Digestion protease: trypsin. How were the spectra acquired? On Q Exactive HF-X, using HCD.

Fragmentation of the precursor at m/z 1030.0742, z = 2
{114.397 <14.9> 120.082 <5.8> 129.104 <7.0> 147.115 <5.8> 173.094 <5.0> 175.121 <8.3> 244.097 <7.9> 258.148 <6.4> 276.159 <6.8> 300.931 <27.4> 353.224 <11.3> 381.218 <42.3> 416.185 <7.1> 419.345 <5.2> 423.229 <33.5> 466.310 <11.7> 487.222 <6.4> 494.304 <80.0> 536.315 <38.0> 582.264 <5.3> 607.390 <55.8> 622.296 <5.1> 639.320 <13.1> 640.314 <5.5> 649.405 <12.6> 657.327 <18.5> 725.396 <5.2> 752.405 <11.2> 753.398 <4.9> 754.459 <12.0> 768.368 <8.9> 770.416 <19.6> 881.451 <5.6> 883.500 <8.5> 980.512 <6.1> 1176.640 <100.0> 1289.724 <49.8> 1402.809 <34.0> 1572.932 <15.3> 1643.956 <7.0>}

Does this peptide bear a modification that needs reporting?
No modification to report.

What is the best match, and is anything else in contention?
TADQAGLIIPVVISVYEDR
Estimated confidence: 99%

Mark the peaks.
175.12 = y1, 582.26 = y4, 768.37 = y6, 881.45 = y7, 980.51 = y8, 1176.64 = y10, 1289.72 = y11, 1402.81 = y12, 1572.93 = y14, 1643.96 = y15, 173.09 = b2, 416.19 = b4, 487.22 = b5, 657.33 = b7, 770.42 = b8, 883.50 = b9, 639.32 = b7-18, 752.41 = b8-18, 244.10 = DQ internal

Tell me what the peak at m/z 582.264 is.
Ion y4 is the peak at m/z 582.264: the last 4 residues (YEDR), charge 1+.

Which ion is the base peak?
For m/z 1176.640, the assignment is y10: the last 10 residues (PVVISVYEDR), charge 1+.